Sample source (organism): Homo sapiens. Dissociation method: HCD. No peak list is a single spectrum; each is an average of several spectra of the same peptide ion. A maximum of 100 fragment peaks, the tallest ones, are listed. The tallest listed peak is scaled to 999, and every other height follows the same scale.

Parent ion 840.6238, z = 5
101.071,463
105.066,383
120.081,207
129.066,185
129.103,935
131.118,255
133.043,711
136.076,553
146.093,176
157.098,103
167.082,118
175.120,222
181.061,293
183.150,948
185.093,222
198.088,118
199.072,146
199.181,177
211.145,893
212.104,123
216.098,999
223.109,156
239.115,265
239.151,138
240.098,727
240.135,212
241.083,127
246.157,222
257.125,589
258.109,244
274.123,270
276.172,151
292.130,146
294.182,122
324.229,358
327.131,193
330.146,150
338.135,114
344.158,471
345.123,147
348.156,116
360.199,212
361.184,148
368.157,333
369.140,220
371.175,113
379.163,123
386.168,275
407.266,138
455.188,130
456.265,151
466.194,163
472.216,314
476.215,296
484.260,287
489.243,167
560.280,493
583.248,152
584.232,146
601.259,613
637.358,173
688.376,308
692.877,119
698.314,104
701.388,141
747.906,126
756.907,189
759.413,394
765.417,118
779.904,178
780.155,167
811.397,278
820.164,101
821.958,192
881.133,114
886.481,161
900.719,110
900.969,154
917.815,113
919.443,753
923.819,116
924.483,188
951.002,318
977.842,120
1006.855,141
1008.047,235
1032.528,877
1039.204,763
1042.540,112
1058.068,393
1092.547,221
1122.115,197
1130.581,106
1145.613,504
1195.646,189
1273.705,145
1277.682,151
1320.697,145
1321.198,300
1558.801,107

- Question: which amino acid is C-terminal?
  That is arginine (R).

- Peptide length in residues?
  Peptide length = 35 residues.

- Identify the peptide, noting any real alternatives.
  1) SQQQEPLLC(cam)PSYQSYFKTIEELQQKILC(cam)AKAENAR | 99%

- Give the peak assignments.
  175.120 y1, 246.157 y2, 360.199 y3, 489.243 y4, 560.280 y5, 688.376 y6, 759.413 y7, 919.443 y8, 1032.528 y9, 1145.613 y10, 1273.705 y11, 637.358 y11++, 701.388 y12++, 765.417 y13++, 821.958 y14++, 886.481 y15++, 951.002 y16++, 1058.068 y18++, 1122.115 y19++, 1195.646 y20++, 1320.697 y22++, 977.842 y24+++, 1006.855 y25+++, 1039.204 y26+++, 1092.547 y27+++, 216.098 b2, 344.158 b3, 472.216 b4, 601.259 b5, 698.314 b6, 811.397 b7, 924.483 b8, 692.877 y12-NH3++, 756.907 y13-NH3++, 198.088 b2-H2O, 199.072 b2-NH3, 327.131 b3-NH3, 455.188 b4-NH3, 583.248 b5-H2O, 584.232 b5-NH3, 157.098 int(PS-CO), 167.082 int(PS-H2O), 183.150 int(PL-CO), 185.093 int(PS), 211.145 int(PL), 240.098 int(QE-H2O), 257.125 int(QQ), 258.109 int(QE), 274.123 int(LC(cam)), 276.172 int(FK), 292.130 int(YQ), 324.229 int(PLL), 330.146 int(PSY-H2O), 345.123 int(C(cam)PS), 348.156 int(PSY), 368.157 int(QQE-H2O), 371.175 int(LC(cam)P), 379.163 int(SYQ), 386.168 int(QQE), 466.194 int(SYQS), 476.215 int(PSYQ), 484.260 int(PLLC(cam)), 101.071 imm. Q, 120.081 imm. F, 133.043 imm. C(cam), 136.076 imm. Y, 1321.198 y22++ M+1

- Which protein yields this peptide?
  Keratin, type I cuticular Ha4 (KRT34, O76011), residues 92 to 126.

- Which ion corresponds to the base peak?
  m/z 216.098 = b2; the first 2 residues (SQ), charge 1+.